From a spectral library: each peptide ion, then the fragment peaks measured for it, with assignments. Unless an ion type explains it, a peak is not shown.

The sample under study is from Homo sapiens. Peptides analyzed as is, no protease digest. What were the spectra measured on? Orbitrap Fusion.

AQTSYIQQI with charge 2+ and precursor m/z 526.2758
84.044	36	Imm-Q-17
86.096	100	Imm-L/I
101.071	32	Imm-Q
132.102	50	y1
136.076	68	Imm-Y
183.077	14	b2-17
200.103	33	b2
242.151	35	y2-18
243.134	25	y2-17
260.161	30	y2
301.151	11	b3
370.173	9	b4-18
370.209	19	y3-18
371.193	20	y3-17
388.220	31	y3
501.304	20	y4
517.270	11	precursor-18(2+)
517.763	72	precursor-17(2+)
533.236	25	b5-18
551.247	26	b5
646.320	29	b6-18
664.331	43	b6
774.378	11	b7-18
792.390	44	b7
852.446	21	y7
902.435	7	b8-18
903.424	17	b8-17
920.446	27	b8
P(correct): 0.99

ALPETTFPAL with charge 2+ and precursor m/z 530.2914
86.096	42	Imm-L/I
120.081	9	Imm-F
132.102	32	y1
141.102	8	internal PA-28
157.134	27	a2
169.097	16	internal PA
185.129	17	b2
199.108	7	internal PE-28
203.139	8	y2
227.103	18	internal PE
300.193	61	y3
310.140	14	internal PET-18
316.166	1	internal FPA
328.151	18	internal PET
411.223	2	b4
429.198	5	internal PETT
447.261	19	y4
576.268	51	internal PETTF
595.310	10	b6-18
613.320	11	b6
649.357	3	y6
673.320	16	internal PETTFP
732.394	3	a7
742.378	20	b7-18
760.388	36	b7
839.429	2	b8-18
857.440	24	b8
875.451	100	y8
910.465	3	b9-18
928.478	42	b9
P(correct): 0.99